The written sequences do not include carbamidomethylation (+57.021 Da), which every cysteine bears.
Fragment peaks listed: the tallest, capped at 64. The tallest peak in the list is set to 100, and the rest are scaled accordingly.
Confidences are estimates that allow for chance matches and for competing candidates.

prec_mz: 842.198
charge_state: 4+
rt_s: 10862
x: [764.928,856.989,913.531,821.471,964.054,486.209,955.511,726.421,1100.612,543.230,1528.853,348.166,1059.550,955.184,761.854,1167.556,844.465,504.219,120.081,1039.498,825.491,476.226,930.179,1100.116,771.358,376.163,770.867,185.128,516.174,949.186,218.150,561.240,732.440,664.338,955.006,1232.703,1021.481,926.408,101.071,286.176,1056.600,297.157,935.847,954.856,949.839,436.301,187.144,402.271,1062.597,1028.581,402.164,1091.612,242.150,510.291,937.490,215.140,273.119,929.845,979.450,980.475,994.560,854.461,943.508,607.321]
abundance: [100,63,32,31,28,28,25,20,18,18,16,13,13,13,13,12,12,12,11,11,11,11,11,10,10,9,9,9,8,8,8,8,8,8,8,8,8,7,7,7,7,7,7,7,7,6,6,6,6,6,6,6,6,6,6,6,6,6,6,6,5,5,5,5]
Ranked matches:
1. GGGGFGAGPGPGGLQSGQTIALPAQGLIEFRDALAK (probable, 90%)
Modified residues: none
Elemental formula: C149H237N43O46
Theoretical neutral mass: 3364.7528 Da
Explained intensity: 74%
Cleavages seen: 16 of 35
Taxon: Homo sapiens
Neutral mass: 3364.763 Da
Order not fixed by the main ion series: G1-F5, G6-A7, P9-G13, G17-Q18, P23-Q25, G26-L27, I28-D32, A33-L34, A35-K36
Fragment assignments: 218.150 = y2+, 402.271 = y4+, 1062.597 = y9+, 1232.703 = y11+, 1528.853 = y14+, 764.928 = y14++, 510.291 = y14+++, 821.471 = y15++, 856.989 = y16++, 913.531 = y17++, 964.054 = y18++, 1056.600 = y20++, 1100.116 = y21++, 935.847 = y28+++, 954.856 = y29+++, 376.163 = b5+, 504.219 = b7+, 561.240 = b8+, 926.408 = b13+, 1039.498 = b14+, 1167.556 = b15+, 486.209 = b7-H2O+, 543.230 = b8-H2O+, 1021.481 = b14-H2O+, 348.166 = a5+, 476.226 = a7+, 185.128 = int. IA, 187.144 = int. TI-CO, 215.140 = int. TI, 242.150 = int. LQ, 273.119 = int. QSG, 286.176 = int. TIA, 297.157 = int. PAQ, 101.071 = Imm-Q, 120.081 = Imm-F, 955.184 = y29+++ isotope, 955.511 = y29+++ 2nd isotope, 1100.612 = y21++ isotope

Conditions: Sampled organism(s): Homo sapiens. Digest: trypsin. The spectra were recorded with HCD fragmentation.